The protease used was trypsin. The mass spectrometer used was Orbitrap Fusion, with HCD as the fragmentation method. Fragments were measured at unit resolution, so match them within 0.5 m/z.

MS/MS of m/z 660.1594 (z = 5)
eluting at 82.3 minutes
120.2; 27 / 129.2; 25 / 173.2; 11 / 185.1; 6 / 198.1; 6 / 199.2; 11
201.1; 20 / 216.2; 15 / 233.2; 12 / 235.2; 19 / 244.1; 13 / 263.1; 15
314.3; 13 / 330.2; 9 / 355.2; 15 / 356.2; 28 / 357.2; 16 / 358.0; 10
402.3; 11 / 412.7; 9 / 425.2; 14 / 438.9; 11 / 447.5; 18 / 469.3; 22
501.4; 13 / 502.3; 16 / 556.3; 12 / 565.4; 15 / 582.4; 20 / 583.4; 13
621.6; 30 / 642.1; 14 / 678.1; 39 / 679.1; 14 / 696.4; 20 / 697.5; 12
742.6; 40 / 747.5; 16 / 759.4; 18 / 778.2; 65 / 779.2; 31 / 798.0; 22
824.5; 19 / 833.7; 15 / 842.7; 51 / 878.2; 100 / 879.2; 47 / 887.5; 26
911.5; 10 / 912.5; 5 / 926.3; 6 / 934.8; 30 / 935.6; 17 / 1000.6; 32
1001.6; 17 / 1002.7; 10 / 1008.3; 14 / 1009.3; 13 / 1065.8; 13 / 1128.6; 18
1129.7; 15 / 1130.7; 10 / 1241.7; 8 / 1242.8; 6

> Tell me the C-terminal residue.
Lysine (K)

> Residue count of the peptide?
Its length is 28 residues.

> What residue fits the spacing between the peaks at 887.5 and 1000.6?
The peaks are 113.1 apart, matching leucine or isoleucine (L/I) with residue mass 113.1.

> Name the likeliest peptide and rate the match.
FAHLLNQSQQDFLAEAELLKLQEEVVRK
Conf.: 99%

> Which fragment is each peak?
- 129.2: y1-18
- 201.1: b2-18
- 235.2: b4^2
- 356.2: b3
- 402.3: y3
- 412.7: b7^2
- 469.3: b4
- 501.4: y4
- 582.4: b5
- 621.6: y10^2
- 642.1: b11^2
- 678.1: y11^2
- 696.4: b6
- 742.6: y12^2
- 759.4: y6
- 778.2: y13^2
- 824.5: b7
- 842.7: y14^2
- 878.2: y15^2
- 887.5: y7
- 911.5: b8
- 912.5: b8 iso1
- 926.3: y16-17^2
- 934.8: y16^2
- 1000.6: y8
- 1001.6: y8 iso1
- 1008.3: y17^2
- 1065.8: y18^2
- 1128.6: y9
- 1241.7: y10
- 1242.8: y10 iso1